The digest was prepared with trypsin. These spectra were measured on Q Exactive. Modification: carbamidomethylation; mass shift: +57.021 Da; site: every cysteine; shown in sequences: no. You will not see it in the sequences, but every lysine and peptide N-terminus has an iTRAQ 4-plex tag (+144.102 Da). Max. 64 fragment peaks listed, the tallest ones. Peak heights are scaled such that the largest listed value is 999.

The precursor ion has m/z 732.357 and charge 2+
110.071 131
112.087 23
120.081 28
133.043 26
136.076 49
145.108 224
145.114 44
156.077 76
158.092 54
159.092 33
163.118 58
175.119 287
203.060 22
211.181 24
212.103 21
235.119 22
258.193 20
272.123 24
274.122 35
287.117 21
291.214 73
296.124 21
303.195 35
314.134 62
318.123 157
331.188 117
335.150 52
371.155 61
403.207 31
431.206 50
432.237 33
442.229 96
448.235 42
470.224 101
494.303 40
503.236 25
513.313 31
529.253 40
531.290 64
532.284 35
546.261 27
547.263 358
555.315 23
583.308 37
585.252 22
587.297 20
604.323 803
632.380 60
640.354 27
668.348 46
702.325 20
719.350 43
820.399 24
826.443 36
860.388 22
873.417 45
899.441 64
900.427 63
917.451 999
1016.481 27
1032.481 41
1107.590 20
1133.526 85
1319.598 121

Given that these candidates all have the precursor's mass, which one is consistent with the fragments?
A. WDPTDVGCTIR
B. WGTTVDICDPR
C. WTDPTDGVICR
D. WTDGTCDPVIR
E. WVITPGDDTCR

C, which is WTDPTDGVICR.

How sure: 0.99
Peak annotations: 112.087 -> imm(R-NH3), 133.043 -> imm(C(cam)), 145.108 -> whole tag, 158.092 -> y1-NH3, 159.092 -> imm(W), 175.119 -> y1, 272.123 -> internal DGV, 274.122 -> internal IC, 296.124 -> internal TDP-H2O, 303.195 -> a1, 314.134 -> internal TDP, 318.123 -> y2-NH3, 331.188 -> b1, 335.150 -> y2, 371.155 -> internal PTDG, 431.206 -> y3-NH3, 432.237 -> b2, 448.235 -> y3, 470.224 -> internal PTDGV, 529.253 -> b3-H2O, 547.263 -> b3, 583.308 -> internal PTDGVI, 587.297 -> y5-NH3, 604.323 -> y5, 702.325 -> y6-NH3, 719.350 -> y6, 820.399 -> y7, 860.388 -> b6, 899.441 -> y8-H2O, 900.427 -> y8-NH3, 917.451 -> y8, 1016.481 -> b8, 1032.481 -> y9, 1133.526 -> y10